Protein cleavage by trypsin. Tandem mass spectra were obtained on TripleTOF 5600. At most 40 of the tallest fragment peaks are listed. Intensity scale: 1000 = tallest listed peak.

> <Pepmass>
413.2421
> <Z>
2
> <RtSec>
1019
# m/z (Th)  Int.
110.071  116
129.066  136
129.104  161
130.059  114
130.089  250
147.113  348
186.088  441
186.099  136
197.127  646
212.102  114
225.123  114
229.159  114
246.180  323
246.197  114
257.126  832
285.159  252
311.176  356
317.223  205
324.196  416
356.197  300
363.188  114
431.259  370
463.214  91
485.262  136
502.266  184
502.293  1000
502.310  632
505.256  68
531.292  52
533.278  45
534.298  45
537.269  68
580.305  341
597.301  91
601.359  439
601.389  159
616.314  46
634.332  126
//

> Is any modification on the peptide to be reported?
Yes, the following: cyclisation to pyroglutamate on the N-terminus.

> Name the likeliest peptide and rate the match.
[Gln->pyro-Glu]-QIVANAVK, probability 90%

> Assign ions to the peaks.
y1-H2O 129.104; y1-NH3 130.089; y1 147.113; int(AN) 186.088; a2 197.127; b2 225.123; y2-NH3 229.159; y2 246.180; int(ANA) 257.126; int(VAN) 285.159; y3 317.223; b3 324.196; int(VANA) 356.197; y4 431.259; y5-NH3 485.262; y5 502.293; b6 580.305; y6 601.359

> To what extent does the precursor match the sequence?
The computed m/z is 413.2451; the error is therefore -7.2 ppm.

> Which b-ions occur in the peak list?
b2, b3 and b6.